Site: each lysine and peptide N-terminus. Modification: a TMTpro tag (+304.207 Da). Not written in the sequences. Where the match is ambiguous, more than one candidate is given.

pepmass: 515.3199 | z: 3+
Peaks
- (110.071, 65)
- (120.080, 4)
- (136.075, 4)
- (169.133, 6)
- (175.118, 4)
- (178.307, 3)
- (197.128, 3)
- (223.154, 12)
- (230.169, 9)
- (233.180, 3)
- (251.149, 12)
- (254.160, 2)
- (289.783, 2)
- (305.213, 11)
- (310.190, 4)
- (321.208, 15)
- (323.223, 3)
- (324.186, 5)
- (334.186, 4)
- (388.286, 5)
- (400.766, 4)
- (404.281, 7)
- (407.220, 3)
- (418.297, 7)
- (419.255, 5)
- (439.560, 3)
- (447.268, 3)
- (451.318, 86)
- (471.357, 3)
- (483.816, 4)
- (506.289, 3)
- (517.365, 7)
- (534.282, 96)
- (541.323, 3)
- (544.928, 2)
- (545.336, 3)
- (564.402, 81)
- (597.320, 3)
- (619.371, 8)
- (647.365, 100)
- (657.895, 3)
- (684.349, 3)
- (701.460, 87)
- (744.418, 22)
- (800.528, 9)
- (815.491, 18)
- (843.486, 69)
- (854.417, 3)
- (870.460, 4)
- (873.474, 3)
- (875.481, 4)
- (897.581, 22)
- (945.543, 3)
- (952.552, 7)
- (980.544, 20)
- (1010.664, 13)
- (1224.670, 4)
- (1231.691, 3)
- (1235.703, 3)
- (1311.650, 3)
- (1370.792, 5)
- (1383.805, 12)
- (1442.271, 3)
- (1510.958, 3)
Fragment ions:
ion	m/z
immonium H	110.071
internal-PV-CO	169.133
internal-PV	197.128
internal-HL-CO	223.154
internal-HL	251.149
tag ion	305.213
internal-PVH	334.186
y(4)++	400.766
b(1)+	419.255
internal-LPVH	447.268
y(1)+	451.318
a(2)+	506.289
b(2)+	534.282
y(2)+	564.402
a(3)+	619.371
b(3)+	647.365
y(3)+	701.460
b(4)+	744.418
y(4)+	800.528
a(5)+	815.491
b(5)+	843.486
y(5)+	897.581
a(6)+	952.552
b(6)+	980.544
y(6)+	1010.664
Possible sequences: {"NDLPVHLK": 0.99}
Calculated mass: 1542.9379 Da | Precursor mass error: -0.0 ppm | Matched intensity: 82% | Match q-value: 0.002 | Protein: Cytochrome c oxidase subunit 7A1, mitochondrial (Cox7a1, P56392) | Species: Mus musculus | Measured neutral mass: 1542.938 Da | Order not shown by the fragments: none

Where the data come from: In terms of species, the sample is from Mus musculus. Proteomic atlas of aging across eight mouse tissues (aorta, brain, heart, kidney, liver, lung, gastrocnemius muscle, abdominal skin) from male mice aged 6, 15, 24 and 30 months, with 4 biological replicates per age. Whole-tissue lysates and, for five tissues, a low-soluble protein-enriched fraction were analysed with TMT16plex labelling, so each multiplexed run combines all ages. Sample conditions: strain: C57BL/6J; genotype: wild type; mixed in run: ages 6, 15, 24 and 30 months. Proteins were proteolysed with trypsin. Measured on Orbitrap Fusion Lumos.